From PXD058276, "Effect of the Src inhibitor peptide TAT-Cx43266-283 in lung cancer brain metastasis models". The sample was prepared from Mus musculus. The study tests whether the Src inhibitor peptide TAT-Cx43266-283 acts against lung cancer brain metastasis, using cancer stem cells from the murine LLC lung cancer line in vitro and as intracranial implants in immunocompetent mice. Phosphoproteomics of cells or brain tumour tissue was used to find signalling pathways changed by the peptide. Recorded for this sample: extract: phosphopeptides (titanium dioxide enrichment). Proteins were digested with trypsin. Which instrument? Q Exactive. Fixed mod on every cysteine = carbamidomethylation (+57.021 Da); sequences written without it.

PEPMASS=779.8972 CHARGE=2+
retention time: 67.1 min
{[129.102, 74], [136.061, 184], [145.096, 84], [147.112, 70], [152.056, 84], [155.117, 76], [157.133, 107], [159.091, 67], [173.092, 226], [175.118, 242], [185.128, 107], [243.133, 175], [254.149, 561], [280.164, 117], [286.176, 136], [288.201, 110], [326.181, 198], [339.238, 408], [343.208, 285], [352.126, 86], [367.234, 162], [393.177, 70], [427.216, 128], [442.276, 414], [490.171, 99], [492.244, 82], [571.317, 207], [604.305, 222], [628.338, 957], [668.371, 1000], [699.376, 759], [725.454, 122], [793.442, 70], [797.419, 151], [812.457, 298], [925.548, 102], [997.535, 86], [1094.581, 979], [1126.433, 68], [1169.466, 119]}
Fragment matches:
175.118	y1 +R
288.201	y2 +L
571.317	y5 +PGE
668.371	y6 +P
797.419	y7 +E
997.535	y9 +SL
1094.581	y10 +P
185.128	b2 +AL
352.126	b3 +S[+79.9663]
254.149	b3-H3PO4
367.234	b4-H3PO4
793.442	b8-H3PO4
157.133	a2
243.133	internal-LE
427.216	internal-PSLE
Candidate sequences: {"ALS[+79.9663]LPSLEPPGELR": "99%"}
Modified residues: phosphorylation on S3
Theoretical neutral mass: 1557.7804 Da
Matched intensity: 44%
Bond coverage: 9 of 13
Source protein: Docking protein 3 (Dok3, Q9QZK7)
Position in protein: 272-285
Organism: Mus musculus
Order taken from the database: A1-L2, S6-L7, P10-E12